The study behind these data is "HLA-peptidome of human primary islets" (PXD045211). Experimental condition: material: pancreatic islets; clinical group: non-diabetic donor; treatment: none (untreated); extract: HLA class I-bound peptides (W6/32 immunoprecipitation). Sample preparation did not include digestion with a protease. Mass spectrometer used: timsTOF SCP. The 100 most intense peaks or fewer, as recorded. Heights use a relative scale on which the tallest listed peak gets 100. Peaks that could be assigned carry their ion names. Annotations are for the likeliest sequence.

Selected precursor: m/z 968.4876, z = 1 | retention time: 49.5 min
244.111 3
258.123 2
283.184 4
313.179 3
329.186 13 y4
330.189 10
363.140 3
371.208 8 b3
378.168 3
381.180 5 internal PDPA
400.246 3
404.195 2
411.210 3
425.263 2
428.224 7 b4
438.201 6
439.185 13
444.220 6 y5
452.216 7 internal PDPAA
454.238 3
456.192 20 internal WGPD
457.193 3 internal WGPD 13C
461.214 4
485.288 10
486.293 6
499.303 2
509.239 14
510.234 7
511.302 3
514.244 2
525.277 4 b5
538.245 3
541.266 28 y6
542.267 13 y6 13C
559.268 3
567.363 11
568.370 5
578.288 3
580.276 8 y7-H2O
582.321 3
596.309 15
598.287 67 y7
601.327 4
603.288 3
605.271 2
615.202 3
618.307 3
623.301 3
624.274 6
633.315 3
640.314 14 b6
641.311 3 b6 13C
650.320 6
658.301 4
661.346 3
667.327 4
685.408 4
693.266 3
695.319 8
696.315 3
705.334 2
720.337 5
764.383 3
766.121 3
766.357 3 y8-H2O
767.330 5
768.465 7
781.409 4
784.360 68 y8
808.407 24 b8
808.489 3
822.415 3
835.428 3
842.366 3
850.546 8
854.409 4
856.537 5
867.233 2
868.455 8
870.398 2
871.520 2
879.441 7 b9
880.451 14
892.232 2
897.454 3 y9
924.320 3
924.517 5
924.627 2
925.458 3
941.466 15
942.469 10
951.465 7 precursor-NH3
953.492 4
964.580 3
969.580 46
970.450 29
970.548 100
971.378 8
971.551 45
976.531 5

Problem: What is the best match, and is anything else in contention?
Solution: ALWGPDPAAA
How sure: firm, 99%

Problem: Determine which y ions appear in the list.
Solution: y4, y5, y6, y7, y8 and y9.